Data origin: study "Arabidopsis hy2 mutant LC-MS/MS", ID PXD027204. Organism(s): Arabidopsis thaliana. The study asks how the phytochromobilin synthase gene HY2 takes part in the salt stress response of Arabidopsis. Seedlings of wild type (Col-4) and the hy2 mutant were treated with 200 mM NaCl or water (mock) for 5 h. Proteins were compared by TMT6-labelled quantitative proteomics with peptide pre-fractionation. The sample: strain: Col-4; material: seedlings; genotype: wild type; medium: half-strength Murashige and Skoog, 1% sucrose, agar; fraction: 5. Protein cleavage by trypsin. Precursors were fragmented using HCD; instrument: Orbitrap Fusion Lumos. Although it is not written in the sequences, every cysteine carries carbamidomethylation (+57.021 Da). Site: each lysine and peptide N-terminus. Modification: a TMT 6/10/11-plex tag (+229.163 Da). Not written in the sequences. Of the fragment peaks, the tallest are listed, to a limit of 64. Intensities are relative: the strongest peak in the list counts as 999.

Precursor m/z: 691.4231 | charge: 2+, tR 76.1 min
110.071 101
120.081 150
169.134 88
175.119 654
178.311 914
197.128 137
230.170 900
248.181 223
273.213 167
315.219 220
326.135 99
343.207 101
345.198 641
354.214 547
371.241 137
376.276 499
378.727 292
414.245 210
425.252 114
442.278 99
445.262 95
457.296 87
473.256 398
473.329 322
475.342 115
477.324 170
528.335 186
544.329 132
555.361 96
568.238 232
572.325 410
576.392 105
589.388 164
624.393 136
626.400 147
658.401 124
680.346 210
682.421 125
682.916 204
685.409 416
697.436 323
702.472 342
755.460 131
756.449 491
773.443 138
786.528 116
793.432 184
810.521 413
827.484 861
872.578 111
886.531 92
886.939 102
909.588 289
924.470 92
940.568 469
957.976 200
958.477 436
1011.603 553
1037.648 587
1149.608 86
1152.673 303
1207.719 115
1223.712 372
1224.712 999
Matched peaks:
175.119	y(1) +R
371.241	y(3) +PV
442.278	y(4) +A
555.361	y(5) +L
626.400	y(6) +A
697.436	y(7) +A
810.521	y(8) +L
909.588	y(9) +V
1037.648	y(10) +Q
345.198	b(1) +D
473.256	b(2) +Q
572.325	b(3) +V
685.409	b(4) +L
756.449	b(5) +A
827.484	b(6) +A
940.568	b(7) +L
1011.603	b(8) +A
1207.719	b(10) +PV
354.214	y(3)-NH3
425.252	y(4)-NH3
445.262	a(2)
544.329	a(3)
682.421	prec-H2O^2+
682.916	prec-NH3^2+
169.134	PV-CO internal
197.128	PV internal
230.170	intact tag
Possible sequences: {"DQVLAALAPVR": 0.99}
Modified residues: only the fixed ones; Monoisotopic mass: 1380.8292 Da; Bond coverage: 9 of 10; Precursor neutral mass: 1380.832 Da
Apparently also in the isolation window: ASYELMFEEDRPK, charge 3, m/z 691.70; its peaks: y(1) 376.276, y(2) 473.329, b(4) 680.346, b(5) 793.432, b(6) 924.470, y(7) 1149.608